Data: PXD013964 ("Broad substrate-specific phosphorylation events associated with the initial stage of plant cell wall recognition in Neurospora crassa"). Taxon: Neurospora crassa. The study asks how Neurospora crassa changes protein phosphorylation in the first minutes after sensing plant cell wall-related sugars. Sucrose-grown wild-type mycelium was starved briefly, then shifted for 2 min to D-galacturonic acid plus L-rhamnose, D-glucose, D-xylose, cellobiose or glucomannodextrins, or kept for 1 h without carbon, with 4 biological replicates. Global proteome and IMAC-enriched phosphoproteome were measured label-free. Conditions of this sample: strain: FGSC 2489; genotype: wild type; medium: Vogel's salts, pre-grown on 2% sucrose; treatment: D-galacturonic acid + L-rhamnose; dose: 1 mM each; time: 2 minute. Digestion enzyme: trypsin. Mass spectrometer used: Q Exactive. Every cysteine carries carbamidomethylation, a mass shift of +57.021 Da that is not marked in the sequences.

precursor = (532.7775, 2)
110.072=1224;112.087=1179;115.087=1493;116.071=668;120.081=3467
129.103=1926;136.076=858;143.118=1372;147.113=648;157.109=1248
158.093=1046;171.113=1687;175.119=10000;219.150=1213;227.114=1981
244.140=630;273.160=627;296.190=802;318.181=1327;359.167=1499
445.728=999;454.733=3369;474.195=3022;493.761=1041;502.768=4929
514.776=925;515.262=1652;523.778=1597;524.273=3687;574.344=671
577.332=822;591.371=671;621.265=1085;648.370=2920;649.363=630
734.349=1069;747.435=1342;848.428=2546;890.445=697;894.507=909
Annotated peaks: 175.119 [y1 +R], 591.371 [y4 +FLR], 296.190 [y4(2+)], 244.140 [b2 +SR], 359.167 [b3 +D], 474.195 [b4 +D], 621.265 [b5 +F], 734.349 [b6 +L], 890.445 [b7 +R], 445.728 [b7(2+)], 157.109 [y1-H2O], 158.093 [y1-NH3], 574.344 [y4-NH3], 227.114 [b2-NH3], 523.778 [p-H2O(2+)], 524.273 [p-NH3(2+)], 112.087 [R-NH3 immonium], 120.081 [F immonium]
First choice: SRDDFLRR
ID confidence: 0.90
Also possible: n/a
Mods: none | Chemical formula: C44H73N17O14 | Calculated mass: 1063.5523 Da | Precursor error: -11.1 ppm | Cleavages seen: 6 of 7 | Protein match: Ribosomal protein Srp1 (NCU01948, Q7SDY8) | Protein positions: 101-108 | Organism: Neurospora crassa | Measured neutral mass: 1063.540 Da | Stretches of unproven order: S1-R2